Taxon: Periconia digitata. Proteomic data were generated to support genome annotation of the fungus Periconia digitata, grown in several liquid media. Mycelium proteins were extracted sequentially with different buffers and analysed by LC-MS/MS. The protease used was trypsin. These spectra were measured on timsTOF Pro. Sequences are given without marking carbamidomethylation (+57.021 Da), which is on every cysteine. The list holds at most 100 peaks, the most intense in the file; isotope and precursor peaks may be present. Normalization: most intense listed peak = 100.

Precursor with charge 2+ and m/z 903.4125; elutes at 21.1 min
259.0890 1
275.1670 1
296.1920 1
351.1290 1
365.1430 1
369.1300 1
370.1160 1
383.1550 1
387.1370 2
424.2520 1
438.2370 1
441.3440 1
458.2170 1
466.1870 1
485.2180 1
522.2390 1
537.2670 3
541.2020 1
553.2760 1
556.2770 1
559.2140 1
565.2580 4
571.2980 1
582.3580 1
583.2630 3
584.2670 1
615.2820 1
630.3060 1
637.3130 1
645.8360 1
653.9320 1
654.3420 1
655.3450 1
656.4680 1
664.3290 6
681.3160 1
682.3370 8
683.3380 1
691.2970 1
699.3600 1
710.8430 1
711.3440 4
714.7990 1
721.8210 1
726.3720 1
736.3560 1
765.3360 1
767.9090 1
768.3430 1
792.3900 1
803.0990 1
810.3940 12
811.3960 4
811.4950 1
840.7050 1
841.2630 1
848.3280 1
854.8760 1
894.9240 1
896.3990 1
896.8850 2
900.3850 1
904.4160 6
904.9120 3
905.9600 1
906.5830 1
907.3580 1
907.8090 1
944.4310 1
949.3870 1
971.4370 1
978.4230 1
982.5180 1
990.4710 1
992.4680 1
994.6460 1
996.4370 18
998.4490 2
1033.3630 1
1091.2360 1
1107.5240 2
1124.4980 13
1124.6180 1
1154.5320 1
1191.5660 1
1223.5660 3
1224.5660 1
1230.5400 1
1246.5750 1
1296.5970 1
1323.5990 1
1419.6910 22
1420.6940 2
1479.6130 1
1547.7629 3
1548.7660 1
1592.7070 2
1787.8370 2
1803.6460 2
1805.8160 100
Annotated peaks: [(1805.8160, "p"), (1419.6910, "y13"), (996.4370, "y9"), (1124.4980, "y10"), (810.3940, "b7"), (682.3370, "b6"), (664.3290, "b6-H2O"), (565.2580, "b5-H2O"), (811.3960, "b7 M+1"), (1223.5660, "y11"), (583.2630, "b5"), (1547.7629, "y14"), (1420.6940, "y13 M+1"), (1107.5240, "b10-H2O"), (1548.7660, "y14 M+1"), (768.3430, "y7"), (424.2520, "int QPVV"), (792.3900, "b7-H2O"), (683.3380, "b6 M+1"), (275.1670, "y3"), (259.0890, "b2"), (559.2140, "int PMSQD"), (654.3420, "a6"), (1224.5660, "y11 M+1"), (584.2670, "b5 M+1"), (466.1870, "b4-H2O"), (655.3450, "a6 M+1"), (370.1160, "b3-NH3"), (681.3160, "y6"), (438.2370, "y4"), (978.4230, "y9-H2O")]
Proposed sequence: EEQPVVQPMSQDYGAK
Certainty: 0.90
Chemical formula: C77H120N20O28S | Precursor mass error: -10.9 ppm | Matched intensity: 76% | Backbone bonds with an ion: 9 of 15 | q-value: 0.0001 | Precursor neutral mass: 1804.810 Da | Stretches of unproven order: P4-V5, P8-M9, Q11-D12, G14-K16